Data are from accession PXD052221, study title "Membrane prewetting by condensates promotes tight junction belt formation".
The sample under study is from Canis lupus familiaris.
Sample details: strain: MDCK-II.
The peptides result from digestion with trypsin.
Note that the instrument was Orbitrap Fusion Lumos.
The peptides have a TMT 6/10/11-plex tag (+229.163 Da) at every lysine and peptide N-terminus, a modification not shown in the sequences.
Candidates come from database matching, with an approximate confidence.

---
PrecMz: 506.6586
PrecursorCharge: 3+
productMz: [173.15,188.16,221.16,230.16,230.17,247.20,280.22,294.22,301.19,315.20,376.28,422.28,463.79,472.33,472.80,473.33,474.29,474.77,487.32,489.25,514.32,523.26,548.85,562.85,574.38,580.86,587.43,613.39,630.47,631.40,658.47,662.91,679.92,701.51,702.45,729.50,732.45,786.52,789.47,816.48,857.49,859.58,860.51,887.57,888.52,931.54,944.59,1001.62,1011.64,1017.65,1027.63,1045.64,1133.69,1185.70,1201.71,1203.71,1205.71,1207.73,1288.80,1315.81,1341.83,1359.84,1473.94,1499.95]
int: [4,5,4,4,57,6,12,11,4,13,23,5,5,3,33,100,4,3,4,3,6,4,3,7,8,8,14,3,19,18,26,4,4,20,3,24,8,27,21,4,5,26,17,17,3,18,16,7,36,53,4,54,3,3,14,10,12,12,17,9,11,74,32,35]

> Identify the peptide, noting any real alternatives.
1) KAAGTGTPK - firm

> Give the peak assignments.
- y1 +K, 376.28
- y2 +P, 473.33
- y3 +T, 574.38
- y4 +G, 631.40
- y5 +T, 732.45
- y6 +G, 789.47
- y7 +A, 860.51
- y8 +A, 931.54
- b1 +K, 587.43
- b1(2+), 294.22
- b2 +A, 658.47
- b3 +A, 729.50
- b4 +G, 786.52
- b5 +T, 887.57
- b6 +G, 944.59
- b6(2+), 472.80
- b7 +T, 1045.64
- y4-H2O, 613.39
- b6-H2O(2+), 463.79
- b7-H2O, 1027.63
- b7-H2O(2+), 514.32
- b8-H2O(2+), 562.85
- a2, 630.47
- a3, 701.51
- a5, 859.58
- a7, 1017.65
- whole tag, 230.17

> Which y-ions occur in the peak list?
y1, y2, y3, y4, y5, y6, y7 and y8.

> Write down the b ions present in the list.
b1, b2, b3, b4, b5, b6 and b7.